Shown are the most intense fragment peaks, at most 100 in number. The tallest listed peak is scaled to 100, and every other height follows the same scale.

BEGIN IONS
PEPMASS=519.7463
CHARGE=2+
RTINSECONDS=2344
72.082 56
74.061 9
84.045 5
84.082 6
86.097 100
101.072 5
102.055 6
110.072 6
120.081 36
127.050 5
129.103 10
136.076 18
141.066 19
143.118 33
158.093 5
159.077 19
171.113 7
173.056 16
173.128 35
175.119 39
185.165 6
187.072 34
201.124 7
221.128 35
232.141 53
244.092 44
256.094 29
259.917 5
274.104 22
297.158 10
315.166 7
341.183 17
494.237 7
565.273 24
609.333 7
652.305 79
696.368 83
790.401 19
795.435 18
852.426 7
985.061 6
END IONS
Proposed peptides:
1. ADSLSAFDGR - 99%
Chemical formula: C43H67N13O17 | Explained intensity: 54% | Cleavages seen: 7 of 9 | Observed mass: 1037.478 Da | Residues the ladder does not order: A1-D2, F7-D8
Fragment matches:
175.119 → y1
232.141 → y2
494.237 → y4
565.273 → y5
652.305 → y6
852.426 → y8
187.072 → b2
274.104 → b3
158.093 → y1-17
256.094 → b3-18
159.077 → a2
173.056 → internal DG
173.128 → internal SL-28
201.124 → internal SL
86.097 → L/I immonium
120.081 → F immonium

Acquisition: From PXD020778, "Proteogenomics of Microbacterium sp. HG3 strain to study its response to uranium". The specimen is from Microbacterium sp. Proteolysis was carried out with trypsin. Spectra were acquired on Q Exactive HF.